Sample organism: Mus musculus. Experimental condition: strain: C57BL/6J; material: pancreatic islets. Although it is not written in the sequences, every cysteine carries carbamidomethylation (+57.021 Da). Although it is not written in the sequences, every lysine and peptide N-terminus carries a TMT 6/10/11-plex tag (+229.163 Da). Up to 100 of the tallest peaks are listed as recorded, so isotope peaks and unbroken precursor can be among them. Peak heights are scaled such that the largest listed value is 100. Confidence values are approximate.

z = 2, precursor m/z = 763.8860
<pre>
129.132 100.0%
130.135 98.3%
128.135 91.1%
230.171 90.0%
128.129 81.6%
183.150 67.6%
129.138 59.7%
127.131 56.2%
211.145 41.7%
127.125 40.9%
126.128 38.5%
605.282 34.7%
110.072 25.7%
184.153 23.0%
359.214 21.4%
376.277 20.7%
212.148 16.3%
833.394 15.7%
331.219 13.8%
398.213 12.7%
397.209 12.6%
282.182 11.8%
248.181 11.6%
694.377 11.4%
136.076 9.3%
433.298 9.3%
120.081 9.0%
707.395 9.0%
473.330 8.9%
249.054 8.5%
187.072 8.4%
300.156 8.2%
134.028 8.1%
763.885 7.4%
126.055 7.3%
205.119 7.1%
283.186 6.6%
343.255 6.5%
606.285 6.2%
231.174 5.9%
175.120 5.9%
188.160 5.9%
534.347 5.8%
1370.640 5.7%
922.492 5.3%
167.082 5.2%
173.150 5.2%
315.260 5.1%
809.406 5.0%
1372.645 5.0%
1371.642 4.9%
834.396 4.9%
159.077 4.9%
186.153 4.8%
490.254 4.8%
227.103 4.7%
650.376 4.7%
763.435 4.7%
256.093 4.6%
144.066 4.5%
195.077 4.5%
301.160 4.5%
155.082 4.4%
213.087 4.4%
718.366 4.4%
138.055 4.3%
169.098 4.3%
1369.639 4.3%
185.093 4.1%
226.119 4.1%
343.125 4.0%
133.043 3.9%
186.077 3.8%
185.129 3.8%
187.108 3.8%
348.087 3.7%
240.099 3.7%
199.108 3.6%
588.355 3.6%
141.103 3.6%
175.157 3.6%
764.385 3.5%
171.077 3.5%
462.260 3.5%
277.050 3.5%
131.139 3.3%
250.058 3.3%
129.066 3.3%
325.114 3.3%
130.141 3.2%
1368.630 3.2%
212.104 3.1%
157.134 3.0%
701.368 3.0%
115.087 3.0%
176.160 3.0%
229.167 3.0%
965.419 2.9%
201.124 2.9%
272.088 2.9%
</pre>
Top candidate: EMN(+0.98)IN(+0.98)CTGK
Probability: 99%
Modified residues: deamidation on N3 and deamidation on N5; Formula: C57[13C]8H109N13[15N]2O22S2; Calculated monoisotopic mass: 1525.7522 Da; Intensity explained: 62%; Cleavages seen: 8 of 8; Species: Mus musculus; Neutral mass: 1525.757 Da; Residues the ladder does not order: none
Annotation: tag reporter at 126.128 | tag reporter at 127.125 | tag reporter at 127.131 | tag reporter at 128.129 | tag reporter at 128.135 | tag reporter at 129.132 | tag reporter at 129.138 | tag reporter at 130.135 | tag reporter at 130.141 | tag reporter at 131.139 | imm. C(cam) at 133.043 | intact tag at 230.171 | intact tag+i at 231.174 | a1 at 331.219 | b1 at 359.214 | y1 at 376.277 | y2 at 433.298 | a2 at 462.260 | b2 at 490.254 | y3 at 534.347 | b3 at 605.282 | b3+i at 606.285 | y4 at 694.377 | b4 at 718.366 | precursor(2+) at 763.885 | precursor(2+)+i at 764.385 | y5 at 809.406 | b5 at 833.394 | b5+i at 834.396 | y6 at 922.492